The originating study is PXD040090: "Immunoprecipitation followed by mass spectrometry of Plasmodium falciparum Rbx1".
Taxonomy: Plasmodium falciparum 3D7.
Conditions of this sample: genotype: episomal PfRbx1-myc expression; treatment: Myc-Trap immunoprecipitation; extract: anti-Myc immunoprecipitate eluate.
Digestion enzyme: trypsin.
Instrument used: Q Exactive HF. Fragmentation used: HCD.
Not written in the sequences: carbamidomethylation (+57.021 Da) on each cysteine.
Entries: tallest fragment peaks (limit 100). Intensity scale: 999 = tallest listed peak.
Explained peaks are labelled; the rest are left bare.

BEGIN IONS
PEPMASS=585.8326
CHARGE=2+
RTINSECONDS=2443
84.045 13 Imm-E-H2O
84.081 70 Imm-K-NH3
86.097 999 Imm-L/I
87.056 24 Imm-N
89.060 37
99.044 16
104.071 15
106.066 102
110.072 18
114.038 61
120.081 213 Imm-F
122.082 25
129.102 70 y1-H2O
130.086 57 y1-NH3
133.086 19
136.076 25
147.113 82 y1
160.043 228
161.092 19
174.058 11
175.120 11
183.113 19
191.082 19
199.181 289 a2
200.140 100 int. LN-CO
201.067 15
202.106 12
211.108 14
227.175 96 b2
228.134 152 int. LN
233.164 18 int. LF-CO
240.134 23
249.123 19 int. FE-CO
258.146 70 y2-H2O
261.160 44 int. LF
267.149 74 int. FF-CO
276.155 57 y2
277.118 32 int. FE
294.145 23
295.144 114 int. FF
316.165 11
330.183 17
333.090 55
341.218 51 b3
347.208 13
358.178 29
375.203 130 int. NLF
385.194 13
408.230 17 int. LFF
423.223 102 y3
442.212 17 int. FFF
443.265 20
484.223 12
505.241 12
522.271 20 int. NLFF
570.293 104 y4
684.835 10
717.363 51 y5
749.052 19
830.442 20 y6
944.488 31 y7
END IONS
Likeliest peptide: ILNLFFFEK
Confidence: confident
Chemical formula: C60H87N11O13
Calculated mass: 1169.6485 Da
Precursor error: +1.8 ppm
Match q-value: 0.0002
Protein: threonine--tRNA ligase (PF3D7_1126000, Q8IIA4)
Location: 537-545
Protein's organism: Plasmodium falciparum
Observed mass: 1169.651 Da
Order not fixed by the main ion series: none